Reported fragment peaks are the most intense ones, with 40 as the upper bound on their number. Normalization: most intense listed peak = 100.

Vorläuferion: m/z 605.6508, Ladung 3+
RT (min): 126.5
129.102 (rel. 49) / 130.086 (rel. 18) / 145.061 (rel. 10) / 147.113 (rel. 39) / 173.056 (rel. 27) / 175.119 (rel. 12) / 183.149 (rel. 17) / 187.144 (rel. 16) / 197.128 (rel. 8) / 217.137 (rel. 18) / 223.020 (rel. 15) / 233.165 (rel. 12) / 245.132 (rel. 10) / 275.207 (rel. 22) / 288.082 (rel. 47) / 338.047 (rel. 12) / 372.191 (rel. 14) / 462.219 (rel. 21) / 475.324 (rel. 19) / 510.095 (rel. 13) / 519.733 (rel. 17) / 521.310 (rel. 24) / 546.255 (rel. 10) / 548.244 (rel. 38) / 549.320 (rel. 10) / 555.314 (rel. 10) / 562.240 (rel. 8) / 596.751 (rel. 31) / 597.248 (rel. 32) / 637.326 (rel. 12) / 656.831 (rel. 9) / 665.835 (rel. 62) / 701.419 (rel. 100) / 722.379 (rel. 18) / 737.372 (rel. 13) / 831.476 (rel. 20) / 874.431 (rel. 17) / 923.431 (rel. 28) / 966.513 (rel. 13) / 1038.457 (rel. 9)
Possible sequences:
  (pyro)-QIFLGGVDKHTQFWR (fairly confident)
Chemical formula: C86H123N23O21
Monoisotopic mass: 1813.9264 Da
Mass error: +2.3 ppm
Explained intensity: 19%
Protein: ADP/ATP translocase 3 (SLC25A6, P12236)
Position in protein: 97-111
Peak identities: y1 (175.119) | a2 (197.128) | b3 (372.191) | y10(2+) (637.326) | y11-18(2+) (656.831) | y11(2+) (665.835) | y12(2+) (722.379) | y5 (737.372) | y6 (874.431)

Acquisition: The study covers Homo sapiens and Mus musculus. The digest was prepared with trypsin. MS used: Q Exactive.